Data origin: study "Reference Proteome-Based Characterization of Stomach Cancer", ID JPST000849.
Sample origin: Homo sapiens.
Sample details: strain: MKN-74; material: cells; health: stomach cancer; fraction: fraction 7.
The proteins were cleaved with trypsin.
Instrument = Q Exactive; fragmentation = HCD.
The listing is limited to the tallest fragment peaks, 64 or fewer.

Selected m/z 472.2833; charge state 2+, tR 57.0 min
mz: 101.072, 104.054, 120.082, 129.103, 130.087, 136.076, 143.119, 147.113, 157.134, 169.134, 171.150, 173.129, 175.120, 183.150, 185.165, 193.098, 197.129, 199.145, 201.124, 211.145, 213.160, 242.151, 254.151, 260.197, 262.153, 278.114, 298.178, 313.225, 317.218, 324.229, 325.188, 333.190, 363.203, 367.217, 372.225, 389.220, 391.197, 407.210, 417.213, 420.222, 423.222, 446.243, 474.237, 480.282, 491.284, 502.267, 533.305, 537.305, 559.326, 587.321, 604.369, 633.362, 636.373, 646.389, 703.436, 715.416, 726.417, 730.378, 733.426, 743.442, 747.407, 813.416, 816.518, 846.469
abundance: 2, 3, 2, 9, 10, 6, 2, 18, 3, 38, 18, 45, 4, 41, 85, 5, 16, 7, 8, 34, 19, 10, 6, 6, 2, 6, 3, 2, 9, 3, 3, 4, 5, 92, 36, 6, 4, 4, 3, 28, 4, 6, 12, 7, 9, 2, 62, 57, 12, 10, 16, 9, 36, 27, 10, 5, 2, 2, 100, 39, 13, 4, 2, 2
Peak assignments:
173.129,a2
175.120,y1
201.124,b2
262.153,y2
298.178,b3
324.229,internal LPL
333.190,y3
372.225,y7 2+
420.222,y4
533.305,y5
646.389,y6
726.417,y7-NH3
743.442,y7
Plausible peptides:
#1 SLPLISASR, probability 99%
Modifications: none; Elemental formula: C41H74N12O13; Monoisotopic mass: 942.5498 Da; Matched intensity: 25%; Species: Homo sapiens; Measured neutral mass: 942.552 Da
Apparently also in the isolation window: VVNPLFEK (2+), giving y1 147.113, b2 199.145, y3 423.222, y5 633.362, y6 747.407, y7 846.469